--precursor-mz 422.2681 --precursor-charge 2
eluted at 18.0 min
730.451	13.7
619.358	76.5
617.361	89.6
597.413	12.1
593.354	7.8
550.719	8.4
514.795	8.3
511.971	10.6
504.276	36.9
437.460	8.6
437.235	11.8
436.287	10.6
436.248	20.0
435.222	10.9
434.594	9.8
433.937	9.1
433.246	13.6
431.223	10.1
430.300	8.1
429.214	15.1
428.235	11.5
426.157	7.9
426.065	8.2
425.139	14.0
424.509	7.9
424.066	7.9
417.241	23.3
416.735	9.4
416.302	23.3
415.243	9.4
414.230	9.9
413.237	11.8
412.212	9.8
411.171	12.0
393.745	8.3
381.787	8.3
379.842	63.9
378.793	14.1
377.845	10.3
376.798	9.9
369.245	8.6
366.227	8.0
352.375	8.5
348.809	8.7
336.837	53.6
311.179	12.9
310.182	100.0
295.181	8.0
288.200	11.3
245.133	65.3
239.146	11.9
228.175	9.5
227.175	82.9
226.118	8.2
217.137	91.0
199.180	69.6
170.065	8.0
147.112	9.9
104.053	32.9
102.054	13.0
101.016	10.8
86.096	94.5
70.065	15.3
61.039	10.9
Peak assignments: y2 +IR at 288.200 | y3 +E at 417.241 | y4 +S at 504.276 | y5 +L at 617.361 | y6 +L at 730.451 | b2 +LL at 227.175 | a2 at 199.180 | immonium L/I at 86.096 | immonium E at 102.054
Candidates, best first:
1) LLLSEIR (98%)
Elemental formula: C38H70N10O11 | Precursor error: -1.1 ppm | Explained intensity: 31% | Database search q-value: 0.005 | Specificity: one end was not made by the enzyme

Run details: The proteins underwent trypsin digestion. MS/MS fragmentation: CID.